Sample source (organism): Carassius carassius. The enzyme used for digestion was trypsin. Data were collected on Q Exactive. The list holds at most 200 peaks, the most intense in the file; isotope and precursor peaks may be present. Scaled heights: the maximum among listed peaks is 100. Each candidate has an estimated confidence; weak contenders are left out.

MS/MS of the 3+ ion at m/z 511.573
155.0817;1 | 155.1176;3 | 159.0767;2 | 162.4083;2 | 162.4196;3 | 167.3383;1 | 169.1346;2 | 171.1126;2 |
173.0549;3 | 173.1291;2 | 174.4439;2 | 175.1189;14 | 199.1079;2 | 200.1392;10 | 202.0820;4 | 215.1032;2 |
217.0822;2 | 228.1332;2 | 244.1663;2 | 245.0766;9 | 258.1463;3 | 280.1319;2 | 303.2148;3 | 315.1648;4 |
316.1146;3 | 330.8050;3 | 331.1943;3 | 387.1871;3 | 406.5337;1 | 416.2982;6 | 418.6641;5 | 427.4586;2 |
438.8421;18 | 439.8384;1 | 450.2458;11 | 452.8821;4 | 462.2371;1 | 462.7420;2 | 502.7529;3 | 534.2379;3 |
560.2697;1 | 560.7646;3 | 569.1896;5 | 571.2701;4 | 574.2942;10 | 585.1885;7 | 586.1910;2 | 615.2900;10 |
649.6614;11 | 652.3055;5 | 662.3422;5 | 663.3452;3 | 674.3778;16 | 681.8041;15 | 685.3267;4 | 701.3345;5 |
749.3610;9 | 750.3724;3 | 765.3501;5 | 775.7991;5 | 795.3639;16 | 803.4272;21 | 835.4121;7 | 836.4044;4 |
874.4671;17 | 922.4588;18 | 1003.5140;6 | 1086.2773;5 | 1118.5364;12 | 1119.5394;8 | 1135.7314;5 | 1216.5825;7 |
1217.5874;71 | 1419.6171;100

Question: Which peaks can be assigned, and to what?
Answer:
171.1126 b2
173.0549 internal GD
175.1189 y1
200.1392 y3-NH3++
217.0822 internal DE-CO
245.0766 internal DE
258.1463 a3
303.2148 y2
316.1146 internal DEA
416.2982 y3
615.2900 y10-H2O++
674.3778 y5
681.8041 y11++
803.4272 y6
874.4671 y7
1003.5140 y8
1118.5364 y9
1119.5394 y9 iso1
1419.6171 y12

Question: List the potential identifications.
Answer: IGDEDEAEEEIKR
Reliability: 99%

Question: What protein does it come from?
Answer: CD2 antigen cytoplasmic tail-binding protein 2 (LOC113045488, A0A6P6JPZ2, Carassius auratus), residues 166 to 178.

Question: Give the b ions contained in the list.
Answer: b2.

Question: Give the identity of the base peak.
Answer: m/z 1419.6171 is identified as y12, representing the last 12 residues (GDEDEAEEEIKR), charge 1+.